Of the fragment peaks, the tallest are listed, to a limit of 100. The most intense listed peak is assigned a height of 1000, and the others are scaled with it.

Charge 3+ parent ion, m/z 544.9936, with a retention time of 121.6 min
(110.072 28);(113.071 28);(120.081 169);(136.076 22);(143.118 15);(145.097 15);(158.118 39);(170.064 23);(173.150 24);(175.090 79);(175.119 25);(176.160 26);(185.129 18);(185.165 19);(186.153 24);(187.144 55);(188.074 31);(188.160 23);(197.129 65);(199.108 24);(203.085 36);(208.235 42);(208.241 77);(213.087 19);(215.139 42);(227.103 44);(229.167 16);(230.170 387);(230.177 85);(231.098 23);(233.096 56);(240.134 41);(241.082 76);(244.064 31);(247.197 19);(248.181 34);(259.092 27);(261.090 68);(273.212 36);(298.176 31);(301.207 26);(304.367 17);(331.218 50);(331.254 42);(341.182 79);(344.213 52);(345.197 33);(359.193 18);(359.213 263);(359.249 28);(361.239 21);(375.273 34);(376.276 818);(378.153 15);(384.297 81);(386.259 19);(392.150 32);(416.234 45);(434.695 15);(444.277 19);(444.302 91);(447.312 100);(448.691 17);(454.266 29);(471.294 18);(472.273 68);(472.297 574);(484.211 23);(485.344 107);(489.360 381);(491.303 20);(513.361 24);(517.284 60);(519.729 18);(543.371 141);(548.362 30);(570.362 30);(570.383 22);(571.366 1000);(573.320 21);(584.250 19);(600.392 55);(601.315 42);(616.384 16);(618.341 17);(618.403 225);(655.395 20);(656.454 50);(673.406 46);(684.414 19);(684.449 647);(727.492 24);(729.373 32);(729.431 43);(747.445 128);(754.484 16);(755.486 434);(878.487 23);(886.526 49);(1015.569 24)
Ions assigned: 175.090 is int. AM-CO, 185.129 is int. IA, 203.085 is int. AM, 230.170 is intact tag, 231.098 is int. EE-CO, 233.096 is int. ME-CO, 241.082 is int. EE-H2O, 259.092 is int. EE, 261.090 is int. ME, 331.218 is a1, 359.213 is b1, 359.249 is y1-NH3, 376.276 is y1, 444.302 is a2, 472.297 is b2, 489.360 is y2, 543.371 is a3, 571.366 is b3, 600.392 is y3-H2O, 618.403 is y3, 656.454 is a4, 684.449 is b4, 727.492 is a5, 729.431 is y4-H2O, 747.445 is y4, 755.486 is b5, 878.487 is y5, 886.526 is b6, 1015.569 is b7
Shortlist:
#1 (+229.16)-ELVIAMEELK(+229.16)	99%
Mods: a TMT 6/10/11-plex tag on the N-terminus and a TMT 6/10/11-plex tag on K10
Elemental formula: C68[13C]8H131N13[15N]2O21S
Monoisotopic mass: 1631.9574 Da
Matched intensity: 70%
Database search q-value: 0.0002
Source protein: Exocyst complex component 6B (EXOC6B, Q9Y2D4)
Location: 109-118
Protein's organism: Homo sapiens
Precursor neutral mass: 1631.959 Da

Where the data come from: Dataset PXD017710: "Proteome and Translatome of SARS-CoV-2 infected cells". Source organism: Homo sapiens. Sample details: run type: fraction series; material: cells; fraction: 4. Protease: trypsin. Note that the data were acquired on Q Exactive HF with HCD fragmentation.